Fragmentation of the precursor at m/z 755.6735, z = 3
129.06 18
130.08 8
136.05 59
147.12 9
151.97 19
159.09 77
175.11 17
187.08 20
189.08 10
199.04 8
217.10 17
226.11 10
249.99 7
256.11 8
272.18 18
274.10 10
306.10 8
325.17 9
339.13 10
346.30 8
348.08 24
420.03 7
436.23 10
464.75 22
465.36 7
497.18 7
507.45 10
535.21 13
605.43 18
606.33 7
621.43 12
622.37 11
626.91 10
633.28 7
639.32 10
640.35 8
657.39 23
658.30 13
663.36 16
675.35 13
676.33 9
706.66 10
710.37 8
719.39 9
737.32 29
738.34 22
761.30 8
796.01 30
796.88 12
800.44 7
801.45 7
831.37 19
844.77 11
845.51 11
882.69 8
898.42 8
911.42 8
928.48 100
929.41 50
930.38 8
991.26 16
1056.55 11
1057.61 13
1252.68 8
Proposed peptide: SVSESSPGDS[Phospho]PVKPPEGSSGAAR 85%; SVSESS[Phospho]PGDSPVKPPEGSSGAAR 10%
Localization is not certain.
Chemical formula: C89H146N27O40P
Precursor error: +1.3 ppm
Protein's organism: Mus musculus
Precursor neutral mass: 2263.999 Da
Residues the ladder does not order: S1-V2, E4-S6, P7-D9, P11-V12, P15-A22
Labelled peaks, taking the likeliest candidate:
129.06 18 unassigned
130.08 8 unassigned
136.05 59 unassigned
147.12 9 unassigned
151.97 19 unassigned
159.09 77 a2
175.11 17 y1
187.08 20 b2
189.08 10 unassigned
199.04 8 unassigned
217.10 17 unassigned
226.11 10 unassigned
249.99 7 unassigned
256.11 8 b3-H2O
272.18 18 unassigned
274.10 10 b3
306.10 8 unassigned
325.17 9 unassigned
339.13 10 unassigned
346.30 8 unassigned
348.08 24 unassigned
420.03 7 unassigned
436.23 10 unassigned
464.75 22 y10++
465.36 7 unassigned
497.18 7 unassigned
507.45 10 unassigned
535.21 13 unassigned
605.43 18 b12++ or y7
606.33 7 unassigned
621.43 12 unassigned
622.37 11 unassigned
626.91 10 y13++
633.28 7 unassigned
639.32 10 unassigned
640.35 8 unassigned
657.39 23 unassigned
658.30 13 unassigned
663.36 16 unassigned
675.35 13 unassigned
676.33 9 unassigned
706.66 10 unassigned
710.37 8 y14++
719.39 9 unassigned
737.32 29 unassigned
738.34 22 unassigned
761.30 8 unassigned
796.01 30 y17-H3PO4++
796.88 12 unassigned
800.44 7 unassigned
801.45 7 unassigned
831.37 19 y9
844.77 11 y17++
845.51 11 unassigned
882.69 8 unassigned
898.42 8 unassigned
911.42 8 y10-NH3
928.48 100 y10
929.41 50 y10 isotope
930.38 8 unassigned
991.26 16 unassigned
1056.55 11 y11
1057.61 13 unassigned
1252.68 8 y13

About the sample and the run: Organism(s): Mus musculus. For these measurements the instrument was Orbitrap Fusion Lumos. The fragment scans are low resolution (about ±0.5 m/z).